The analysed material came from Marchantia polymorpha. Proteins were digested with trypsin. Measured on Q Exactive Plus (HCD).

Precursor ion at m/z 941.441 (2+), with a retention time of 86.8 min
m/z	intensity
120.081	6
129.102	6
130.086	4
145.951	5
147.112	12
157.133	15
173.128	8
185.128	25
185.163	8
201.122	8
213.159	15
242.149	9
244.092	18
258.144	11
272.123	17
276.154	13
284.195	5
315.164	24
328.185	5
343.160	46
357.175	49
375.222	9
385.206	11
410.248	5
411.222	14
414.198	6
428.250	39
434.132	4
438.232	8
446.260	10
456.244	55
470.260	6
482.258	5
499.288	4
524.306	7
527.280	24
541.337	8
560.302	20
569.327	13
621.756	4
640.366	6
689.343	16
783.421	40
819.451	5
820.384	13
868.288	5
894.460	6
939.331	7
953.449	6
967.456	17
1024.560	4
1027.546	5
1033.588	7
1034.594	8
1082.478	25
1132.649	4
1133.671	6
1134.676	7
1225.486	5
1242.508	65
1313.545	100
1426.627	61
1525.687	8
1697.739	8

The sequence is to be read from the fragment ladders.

Precursor m/z 941.441 at 2+ works out to 1880.867 Da neutral mass.

y series, reading in from the C-terminus, initial value water plus a proton (19.018):
y1 147.112: +128.094 = K
y2 276.154: +129.042 = E
y3 375.222: +99.068 = V
y4 446.260: +71.038 = A
y5 560.302: +114.042 = N
y6 689.343: +129.041 = E
y7 820.384: +131.041 = M
y8 967.456: +147.072 = F
y9 1082.478: +115.022 = D
y10 1242.508: +160.030 = C(+57.02)
y11 1313.545: +71.037 = A
y12 1426.627: +113.082 = L/I
y13 1525.687: +99.060 = V
y15 1697.739: +172.052 = a mass that would fit D + G
Subtract the last y ion from the whole peptide (MH+): 184.14 = a mass that would fit A + L/I

b series, read from the N-terminus, starting from a proton (1.007):
b2 185.128: +184.121 = a mass that would fit A + L/I
b3 242.149: +57.021 = G
b4 357.175: +115.026 = D
b5 456.244: +99.069 = V
b6 569.327: +113.083 = L/I
b7 640.366: +71.039 = A

The steps fix [184.121]GDVLAC[+57.0215]DFMENAVEK, where a mass stands for residues that they leave open. Leu and Ile weigh the same, so both are written L.

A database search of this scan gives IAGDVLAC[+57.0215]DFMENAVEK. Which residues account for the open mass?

- IA: calculated 184.121, observed 184.121
Whole peptide: calculated 1880.865 Da, measured 1880.867.

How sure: 0.99
What each peak is:
y11: 1313.545
y10: 1242.508
y12: 1426.627
b5: 456.244
b4: 357.175
internal AGDV: 343.160
y4-18: 428.250
b2: 185.128
y9: 1082.478
y5: 560.302
internal EN: 244.092
y8: 967.456
internal GDV: 272.123
y6: 689.343
a2: 157.133
internal VL: 213.159
y2: 276.154
y7: 820.384
b6: 569.327
y1: 147.112
y2-18: 258.144
internal GDVL: 385.206
y4: 446.260
b3: 242.149
y3: 375.222
y13: 1525.687
y15: 1697.739
b5-18: 438.232
internal VL-28: 185.163
b7: 640.366
y1-18: 129.102
internal ENAV: 414.198
imm F: 120.081
y10-17: 1225.486
internal DVL: 328.185
internal VLA: 284.195
y1-17: 130.086
y10^2: 621.756